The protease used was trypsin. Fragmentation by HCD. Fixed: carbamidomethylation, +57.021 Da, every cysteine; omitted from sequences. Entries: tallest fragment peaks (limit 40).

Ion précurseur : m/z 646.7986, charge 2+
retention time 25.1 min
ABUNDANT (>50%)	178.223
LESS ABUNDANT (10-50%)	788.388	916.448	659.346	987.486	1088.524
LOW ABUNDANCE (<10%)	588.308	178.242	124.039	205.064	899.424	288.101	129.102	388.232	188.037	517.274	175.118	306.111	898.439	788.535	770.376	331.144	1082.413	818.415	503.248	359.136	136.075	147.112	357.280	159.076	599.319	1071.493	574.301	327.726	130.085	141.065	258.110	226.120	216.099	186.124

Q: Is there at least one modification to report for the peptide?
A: Yes, the peptide has oxidation on M2.

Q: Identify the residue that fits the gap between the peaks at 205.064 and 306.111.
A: Delta = 101.047; match: threonine (T) (residue mass 101.048).

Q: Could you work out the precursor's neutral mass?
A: 1291.583 Da [(m/z − 1.00728) × 2].

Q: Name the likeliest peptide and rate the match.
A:
  GM[Oxidation]TAQEAAEAAAR (99%)

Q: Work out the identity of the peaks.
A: b2-CH4SO 141.065 | y1 175.118 | b2 205.064 | internal-QE 258.110 | b3-H2O 288.101 | b3 306.111 | b4-H2O 359.136 | y4 388.232 | y5 517.274 | y6 588.308 | y7 659.346 | y8-H2O 770.376 | y8 788.388 | y9-H2O 898.439 | y9-NH3 899.424 | y9 916.448 | y10 987.486 | y11 1088.524

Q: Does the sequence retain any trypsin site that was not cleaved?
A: Missed cleavages: none.

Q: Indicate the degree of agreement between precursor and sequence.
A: Since the calculated m/z is 646.7986, the error works out to 0.0 ppm.